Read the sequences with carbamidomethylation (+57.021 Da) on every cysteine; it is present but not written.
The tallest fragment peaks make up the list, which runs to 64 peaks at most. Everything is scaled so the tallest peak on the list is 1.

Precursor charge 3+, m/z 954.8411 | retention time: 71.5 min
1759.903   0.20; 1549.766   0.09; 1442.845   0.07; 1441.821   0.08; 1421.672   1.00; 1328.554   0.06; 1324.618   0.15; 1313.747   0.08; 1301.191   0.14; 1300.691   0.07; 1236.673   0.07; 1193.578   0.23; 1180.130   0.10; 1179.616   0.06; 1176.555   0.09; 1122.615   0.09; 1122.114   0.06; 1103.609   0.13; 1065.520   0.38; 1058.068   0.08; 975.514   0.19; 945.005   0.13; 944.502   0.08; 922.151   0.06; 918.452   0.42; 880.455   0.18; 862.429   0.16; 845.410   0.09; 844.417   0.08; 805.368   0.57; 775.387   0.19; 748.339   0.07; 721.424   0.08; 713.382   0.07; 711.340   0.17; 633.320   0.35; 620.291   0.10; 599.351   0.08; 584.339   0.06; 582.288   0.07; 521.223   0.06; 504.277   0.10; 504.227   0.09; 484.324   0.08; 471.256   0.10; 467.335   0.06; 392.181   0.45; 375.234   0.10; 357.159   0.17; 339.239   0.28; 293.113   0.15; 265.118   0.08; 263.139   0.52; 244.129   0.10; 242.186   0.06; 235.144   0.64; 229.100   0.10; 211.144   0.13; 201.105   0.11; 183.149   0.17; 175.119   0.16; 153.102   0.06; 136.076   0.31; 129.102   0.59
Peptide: VYELDKNLKPIKPMQFLGDEETVR
Confidence: very strong, 99%
PTMs: none
Calculated mass: 2861.4997 Da
Explained intensity: 87%
Backbone bonds with an ion: 18 of 23
Residues the ladder does not order: V1-Y2, L4-D5, K6-N7, P10-I11, T22-V23
Matched peaks:
y12: 1421.672
a2: 235.144
y7: 805.368
b2: 263.139
b3: 392.181
y8: 918.452
y9: 1065.520
y5: 633.320
imm Y: 136.076
int. LKP: 339.239
y10: 1193.578
y15: 1759.903
y13++: 775.387
b8: 975.514
y15++: 880.455
y12++: 711.340
int. PMQ: 357.159
int. PI-CO: 183.149
y1: 175.119
b7: 862.429
int. YE: 293.113
y11: 1324.618
y22++ isotope: 1301.191
y16++ isotope: 945.005
b9: 1103.609
int. PI: 211.144
int. PM-CO: 201.105
y4: 504.277
y3: 375.234
int. LDKN: 471.256
int. PM: 229.100
y4-NH3++: 244.129
b5: 620.291
b20++: 1180.130
y19++ isotope: 1122.615
b7-NH3: 845.410
y13: 1549.766
y10-NH3: 1176.555
int. PMQF: 504.227
b12++: 721.424
int. KNLK: 484.324
b7-H2O: 844.417
b11: 1313.747
int. YE-CO: 265.118
y16++: 944.502
y22++: 1300.691
y6: 748.339
y19++: 1122.114
int. YELD: 521.223
int. LK: 242.186
int. KPIK: 467.335

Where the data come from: The sample was prepared from Homo sapiens. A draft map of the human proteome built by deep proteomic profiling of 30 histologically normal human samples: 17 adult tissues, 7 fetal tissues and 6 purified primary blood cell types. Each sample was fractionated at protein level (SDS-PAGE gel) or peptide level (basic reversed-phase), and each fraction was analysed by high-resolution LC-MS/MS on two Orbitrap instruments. The sample: clinical group: histologically normal; time: fetal; material: liver; extract: basic reversed-phase peptide fractionation; method: basic reversed-phase fractionation, LTQ Orbitrap Elite; fraction: 18. Fragmentation was carried out by HCD.